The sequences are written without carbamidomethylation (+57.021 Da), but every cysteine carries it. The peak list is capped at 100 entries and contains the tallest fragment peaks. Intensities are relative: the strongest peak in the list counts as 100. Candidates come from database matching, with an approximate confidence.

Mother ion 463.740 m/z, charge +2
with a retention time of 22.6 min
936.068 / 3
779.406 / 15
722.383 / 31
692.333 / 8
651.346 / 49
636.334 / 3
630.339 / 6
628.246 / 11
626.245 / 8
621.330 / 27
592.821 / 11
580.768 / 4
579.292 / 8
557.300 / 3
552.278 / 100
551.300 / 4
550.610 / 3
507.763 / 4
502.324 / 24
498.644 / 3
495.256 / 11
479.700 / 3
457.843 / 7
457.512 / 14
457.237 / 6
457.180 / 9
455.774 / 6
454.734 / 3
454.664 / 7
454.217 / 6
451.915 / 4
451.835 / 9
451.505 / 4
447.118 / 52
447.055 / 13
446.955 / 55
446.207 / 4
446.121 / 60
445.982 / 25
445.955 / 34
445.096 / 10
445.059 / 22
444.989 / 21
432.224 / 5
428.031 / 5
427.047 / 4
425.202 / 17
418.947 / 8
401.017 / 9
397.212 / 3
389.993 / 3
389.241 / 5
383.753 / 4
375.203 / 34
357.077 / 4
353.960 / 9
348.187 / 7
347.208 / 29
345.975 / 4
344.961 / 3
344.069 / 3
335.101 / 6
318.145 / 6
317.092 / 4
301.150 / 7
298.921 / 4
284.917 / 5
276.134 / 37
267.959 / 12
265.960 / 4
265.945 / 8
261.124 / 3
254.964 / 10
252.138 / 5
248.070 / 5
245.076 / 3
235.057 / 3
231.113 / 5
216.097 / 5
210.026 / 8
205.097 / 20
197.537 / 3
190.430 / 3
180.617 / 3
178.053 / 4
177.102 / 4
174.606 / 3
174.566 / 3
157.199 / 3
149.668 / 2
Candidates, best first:
  FGAVGFSNK	0.99
Chemical formula: C43H63N11O12 | Matched intensity: 34% | Bond coverage: 6 of 8 | Cleavage: one end was not made by the enzyme | Residues whose order the peaks leave open: S7-K9
Fragment annotation: [(348.19, "y3 +SNK"), (495.26, "y4 +F"), (552.28, "y5 +G"), (651.35, "y6 +V"), (722.38, "y7 +A"), (779.41, "y8 +G"), (205.10, "b2 +FG"), (276.13, "b3 +A"), (375.20, "b4 +V"), (432.22, "b5 +G"), (579.29, "b6 +F"), (177.10, "a2"), (347.21, "a4"), (551.30, "a6"), (454.73, "prec-H2O^2")]

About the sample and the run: Source species: Staphylococcus aureus. Sample details: strain: USA300 JE2; material: cells; medium: tryptic soy agar with 100 mM MgCl2; time: 24 h growth; extract: streptavidin enrichment of probe-labelled proteins. Proteolysis: trypsin. Instrument: LTQ Orbitrap; fragmentation: CID.